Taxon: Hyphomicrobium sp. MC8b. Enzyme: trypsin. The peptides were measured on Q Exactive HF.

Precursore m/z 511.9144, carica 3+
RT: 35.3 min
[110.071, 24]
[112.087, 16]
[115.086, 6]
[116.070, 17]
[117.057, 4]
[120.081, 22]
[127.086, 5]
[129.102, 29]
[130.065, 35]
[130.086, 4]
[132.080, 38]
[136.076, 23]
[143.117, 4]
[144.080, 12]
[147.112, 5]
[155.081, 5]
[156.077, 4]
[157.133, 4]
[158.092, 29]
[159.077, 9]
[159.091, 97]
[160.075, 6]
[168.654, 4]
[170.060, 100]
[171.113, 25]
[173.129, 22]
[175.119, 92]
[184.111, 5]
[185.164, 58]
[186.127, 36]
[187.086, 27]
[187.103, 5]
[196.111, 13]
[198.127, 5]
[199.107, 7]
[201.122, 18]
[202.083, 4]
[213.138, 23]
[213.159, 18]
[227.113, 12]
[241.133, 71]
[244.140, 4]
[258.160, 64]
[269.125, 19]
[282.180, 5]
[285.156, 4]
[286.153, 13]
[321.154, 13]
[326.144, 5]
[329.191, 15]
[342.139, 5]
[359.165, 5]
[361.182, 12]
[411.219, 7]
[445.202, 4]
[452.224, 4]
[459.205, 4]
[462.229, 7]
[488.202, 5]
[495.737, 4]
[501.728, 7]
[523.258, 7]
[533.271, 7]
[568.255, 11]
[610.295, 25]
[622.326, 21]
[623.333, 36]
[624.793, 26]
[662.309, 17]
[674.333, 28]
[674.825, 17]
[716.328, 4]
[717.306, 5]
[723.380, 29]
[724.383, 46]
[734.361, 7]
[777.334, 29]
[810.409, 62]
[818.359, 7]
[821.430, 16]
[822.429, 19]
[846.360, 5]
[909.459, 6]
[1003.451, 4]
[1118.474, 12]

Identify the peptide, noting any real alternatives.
{"WVIDSRDEATGER": "99%"}

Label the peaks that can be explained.
175.12 (y1); 361.18 (y3); 462.23 (y4); 533.27 (y5); 662.31 (y6); 777.33 (y7); 568.26 (y10++); 624.79 (y11++); 674.33 (y12++); 286.15 (b2); 158.09 (y1-NH3); 445.20 (y4-NH3); 1003.45 (y9-NH3); 501.73 (y9-H2O++); 1118.47 (y10-NH3); 258.16 (a2); 359.17 (DSR internal); 112.09 (Imm-R-NH3); 159.09 (Imm-W)

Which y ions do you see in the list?
y1, y3, y4, y5, y6, y7, y10, y11 and y12.